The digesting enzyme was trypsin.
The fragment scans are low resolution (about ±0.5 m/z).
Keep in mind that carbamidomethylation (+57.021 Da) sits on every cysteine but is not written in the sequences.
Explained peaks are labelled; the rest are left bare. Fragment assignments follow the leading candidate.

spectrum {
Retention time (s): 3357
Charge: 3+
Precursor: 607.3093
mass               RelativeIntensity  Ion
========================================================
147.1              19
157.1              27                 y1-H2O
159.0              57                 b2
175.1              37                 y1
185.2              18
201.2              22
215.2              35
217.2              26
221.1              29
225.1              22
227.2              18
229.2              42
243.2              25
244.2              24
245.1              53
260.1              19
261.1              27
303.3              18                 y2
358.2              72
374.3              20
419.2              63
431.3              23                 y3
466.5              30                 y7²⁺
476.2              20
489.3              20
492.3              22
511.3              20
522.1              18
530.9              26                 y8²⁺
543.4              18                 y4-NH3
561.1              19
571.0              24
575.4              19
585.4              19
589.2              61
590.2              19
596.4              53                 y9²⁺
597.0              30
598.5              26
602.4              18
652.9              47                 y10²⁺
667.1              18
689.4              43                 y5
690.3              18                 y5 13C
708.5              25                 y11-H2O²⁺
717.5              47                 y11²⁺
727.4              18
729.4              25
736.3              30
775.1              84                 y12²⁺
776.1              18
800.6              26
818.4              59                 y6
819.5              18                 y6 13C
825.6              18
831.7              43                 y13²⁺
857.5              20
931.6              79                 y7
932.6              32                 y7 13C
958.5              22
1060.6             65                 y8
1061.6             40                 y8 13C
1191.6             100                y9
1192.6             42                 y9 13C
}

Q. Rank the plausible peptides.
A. SALDEIMELEEEKKR
Match confidence: 99%

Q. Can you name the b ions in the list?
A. b2.